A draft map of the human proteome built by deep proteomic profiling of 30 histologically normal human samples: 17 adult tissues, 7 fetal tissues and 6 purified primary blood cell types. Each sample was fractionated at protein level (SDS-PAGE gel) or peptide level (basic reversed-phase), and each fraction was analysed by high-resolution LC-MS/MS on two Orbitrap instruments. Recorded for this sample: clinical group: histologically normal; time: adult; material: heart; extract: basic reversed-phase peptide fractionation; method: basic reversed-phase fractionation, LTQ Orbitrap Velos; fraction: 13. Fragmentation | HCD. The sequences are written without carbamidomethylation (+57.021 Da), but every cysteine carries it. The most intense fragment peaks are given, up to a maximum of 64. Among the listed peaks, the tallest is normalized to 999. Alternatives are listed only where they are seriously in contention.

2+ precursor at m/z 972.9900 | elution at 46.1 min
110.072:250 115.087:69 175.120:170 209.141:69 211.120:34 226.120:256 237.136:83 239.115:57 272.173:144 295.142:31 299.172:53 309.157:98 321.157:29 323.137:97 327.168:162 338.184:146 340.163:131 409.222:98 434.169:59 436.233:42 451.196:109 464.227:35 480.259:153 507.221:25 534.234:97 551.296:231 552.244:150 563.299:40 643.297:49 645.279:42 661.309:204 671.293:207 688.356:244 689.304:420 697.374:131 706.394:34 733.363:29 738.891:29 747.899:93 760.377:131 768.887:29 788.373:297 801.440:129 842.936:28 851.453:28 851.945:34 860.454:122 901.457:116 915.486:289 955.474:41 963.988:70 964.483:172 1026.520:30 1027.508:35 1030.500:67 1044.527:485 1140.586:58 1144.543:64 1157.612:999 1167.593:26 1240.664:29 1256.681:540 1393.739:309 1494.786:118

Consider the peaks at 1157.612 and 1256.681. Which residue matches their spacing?
Measured gap 99.069 versus residue mass 99.068: a match to valine (V).

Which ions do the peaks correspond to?
175.120: y1 +R
338.184: y2 +Y
409.222: y3 +A
480.259: y4 +A
551.296: y5 +A
688.356: y6 +H
801.440: y7 +L
915.486: y8 +N
1044.527: y9 +E
1157.612: y10 +I
1256.681: y11 +V
1393.739: y12 +H
697.374: y12^2+
1494.786: y13 +T
747.899: y13^2+
860.454: y15^2+ +PQ
323.137: b3 +[Gln->pyro-Glu]-QNP
451.196: b4 +Q
552.244: b5 +T
689.304: b6 +H
788.373: b7 +V
901.457: b8 +I
1030.500: b9 +E
1144.543: b10 +N
733.363: b13^2+ +LHA
768.887: b14^2+ +A
321.157: y2-17
1026.520: y9-18
1027.508: y9-17
1140.586: y10-17
738.891: y13-18^2+
851.453: y15-18^2+
851.945: y15-17^2+
434.169: b4-17
534.234: b5-18
671.293: b6-18
760.377: b14-17^2+
295.142: a3
661.309: a6
963.988: parent-18^2+
964.483: parent-17^2+
209.141: int HV-28
211.120: int TH-28
226.120: int PQ
237.136: int HV
239.115: int TH
309.157: int PQT-18
327.168: int PQT
340.163: int NPQ
436.233: int NLHA
464.227: int PQTH
563.299: int PQTHV
110.072: Imm-H

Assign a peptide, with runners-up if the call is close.
[Gln->pyro-Glu]-QNPQTHVIENLHAAAYR
Match probability: 99%